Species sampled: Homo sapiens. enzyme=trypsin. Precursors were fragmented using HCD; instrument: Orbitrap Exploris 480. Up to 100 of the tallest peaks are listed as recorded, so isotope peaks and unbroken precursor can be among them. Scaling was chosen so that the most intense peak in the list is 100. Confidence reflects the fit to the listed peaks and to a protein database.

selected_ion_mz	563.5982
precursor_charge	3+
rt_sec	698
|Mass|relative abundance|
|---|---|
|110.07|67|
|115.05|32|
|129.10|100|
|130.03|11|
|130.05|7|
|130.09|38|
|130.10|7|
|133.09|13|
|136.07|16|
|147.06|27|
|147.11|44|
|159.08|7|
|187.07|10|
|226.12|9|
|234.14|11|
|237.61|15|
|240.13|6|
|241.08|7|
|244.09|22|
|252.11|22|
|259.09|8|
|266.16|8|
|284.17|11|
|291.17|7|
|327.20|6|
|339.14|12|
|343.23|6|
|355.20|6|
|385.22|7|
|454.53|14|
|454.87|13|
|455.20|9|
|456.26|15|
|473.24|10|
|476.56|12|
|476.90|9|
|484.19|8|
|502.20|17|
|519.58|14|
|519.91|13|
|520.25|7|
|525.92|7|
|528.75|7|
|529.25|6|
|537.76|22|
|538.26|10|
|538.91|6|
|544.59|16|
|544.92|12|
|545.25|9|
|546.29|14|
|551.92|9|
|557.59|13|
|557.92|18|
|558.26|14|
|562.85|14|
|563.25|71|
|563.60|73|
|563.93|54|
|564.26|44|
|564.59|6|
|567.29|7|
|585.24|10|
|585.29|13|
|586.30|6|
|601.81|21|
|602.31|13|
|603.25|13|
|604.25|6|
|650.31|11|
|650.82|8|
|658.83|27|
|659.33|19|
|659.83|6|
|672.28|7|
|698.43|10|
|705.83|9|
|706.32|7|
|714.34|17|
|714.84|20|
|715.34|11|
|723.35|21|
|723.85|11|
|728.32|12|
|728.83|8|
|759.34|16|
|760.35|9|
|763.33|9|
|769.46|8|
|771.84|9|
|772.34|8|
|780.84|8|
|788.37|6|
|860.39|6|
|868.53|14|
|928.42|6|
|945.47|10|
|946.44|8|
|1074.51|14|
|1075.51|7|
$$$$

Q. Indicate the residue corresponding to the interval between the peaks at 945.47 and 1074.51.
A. The gap equals 129.04 and corresponds to glutamate (E), which has a residue mass of 129.04.

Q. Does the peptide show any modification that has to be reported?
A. None.

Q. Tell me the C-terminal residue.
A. Lysine (K).

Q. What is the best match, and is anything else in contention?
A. GGEENKENERPSAGSK 0.99

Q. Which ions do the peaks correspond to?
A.
| m/z | ion |
|---|---|
| 115.05 | b2 |
| 129.10 | y1-H2O |
| 130.09 | y1-NH3 |
| 147.11 | y1 |
| 234.14 | y2 |
| 244.09 | b3 |
| 291.17 | y3 |
| 473.24 | y9^2 |
| 528.75 | y10-H2O^2 |
| 537.76 | y10^2 |
| 538.26 | y10^2+i |
| 544.59 | y15^3 |
| 544.92 | y15^3+i |
| 546.29 | y6 |
| 557.59 | prec-H2O^3 |
| 557.92 | prec-NH3^3 |
| 558.26 | prec-NH3^3+i |
| 563.60 | prec^3 |
| 563.93 | prec^3+i |
| 564.26 | prec^3+2i |
| 564.59 | prec^3+3i |
| 601.81 | y11^2 |
| 602.31 | y11^2+i |
| 650.31 | y12-NH3^2 |
| 650.82 | y12-NH3^2+i |
| 658.83 | y12^2 |
| 659.33 | y12^2+i |
| 659.83 | y12^2+2i |
| 714.34 | y13-H2O^2 |
| 714.84 | y13-NH3^2 |
| 715.34 | y13-NH3^2+i |
| 723.35 | y13^2 |
| 723.85 | y13^2+i |
| 728.32 | b14^2 |
| 728.83 | b14^2+i |
| 763.33 | b15-NH3^2 |
| 771.84 | b15^2 |
| 772.34 | b15^2+i |
| 945.47 | y9 |
| 1074.51 | y10 |
| 1075.51 | y10+i |